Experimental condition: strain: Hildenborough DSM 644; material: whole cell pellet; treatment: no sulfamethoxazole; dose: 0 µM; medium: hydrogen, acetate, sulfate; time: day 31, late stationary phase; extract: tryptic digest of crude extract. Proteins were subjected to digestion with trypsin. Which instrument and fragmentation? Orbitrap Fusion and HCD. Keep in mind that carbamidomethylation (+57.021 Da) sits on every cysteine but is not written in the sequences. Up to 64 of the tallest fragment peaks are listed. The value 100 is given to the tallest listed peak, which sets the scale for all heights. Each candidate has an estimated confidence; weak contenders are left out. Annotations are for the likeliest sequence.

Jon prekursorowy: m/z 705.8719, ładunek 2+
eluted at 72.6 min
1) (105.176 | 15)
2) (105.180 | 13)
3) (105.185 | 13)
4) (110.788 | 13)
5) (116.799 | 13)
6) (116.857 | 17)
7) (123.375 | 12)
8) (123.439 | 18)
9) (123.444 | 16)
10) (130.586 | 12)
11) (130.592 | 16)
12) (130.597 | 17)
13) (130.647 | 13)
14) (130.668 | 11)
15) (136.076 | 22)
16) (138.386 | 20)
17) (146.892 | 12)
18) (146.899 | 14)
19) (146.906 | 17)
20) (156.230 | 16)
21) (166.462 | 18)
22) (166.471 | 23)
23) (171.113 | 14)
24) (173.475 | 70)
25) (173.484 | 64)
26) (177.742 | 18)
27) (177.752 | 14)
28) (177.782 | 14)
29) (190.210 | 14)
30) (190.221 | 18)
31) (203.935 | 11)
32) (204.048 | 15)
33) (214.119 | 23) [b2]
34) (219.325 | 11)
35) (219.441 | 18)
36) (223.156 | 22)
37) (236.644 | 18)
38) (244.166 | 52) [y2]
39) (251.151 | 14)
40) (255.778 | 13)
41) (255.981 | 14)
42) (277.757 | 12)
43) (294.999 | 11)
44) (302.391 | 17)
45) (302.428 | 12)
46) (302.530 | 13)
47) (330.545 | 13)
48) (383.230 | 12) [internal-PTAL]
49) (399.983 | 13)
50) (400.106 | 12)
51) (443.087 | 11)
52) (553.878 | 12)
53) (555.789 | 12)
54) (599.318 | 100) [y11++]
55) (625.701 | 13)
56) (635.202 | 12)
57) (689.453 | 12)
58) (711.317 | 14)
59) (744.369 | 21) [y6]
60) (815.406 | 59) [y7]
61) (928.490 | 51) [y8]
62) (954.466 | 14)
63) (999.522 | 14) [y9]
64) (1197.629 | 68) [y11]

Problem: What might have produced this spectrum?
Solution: VNPTALAFSHEPK
Match confidence: very strong
Competing matches: none close

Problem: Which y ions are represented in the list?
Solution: y2, y6, y7, y8, y9 and y11.

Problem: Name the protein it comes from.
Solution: Formate dehydrogenase, alpha subunit, selenocysteine-containing (fdnG-2, Q728X0), residues 855 to 867.

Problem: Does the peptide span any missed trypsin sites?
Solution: Zero missed sites.

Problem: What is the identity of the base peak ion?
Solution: m/z 599.318 is labelled y11++, which refers to the last 11 residues (PTALAFSHEPK), charge 2+.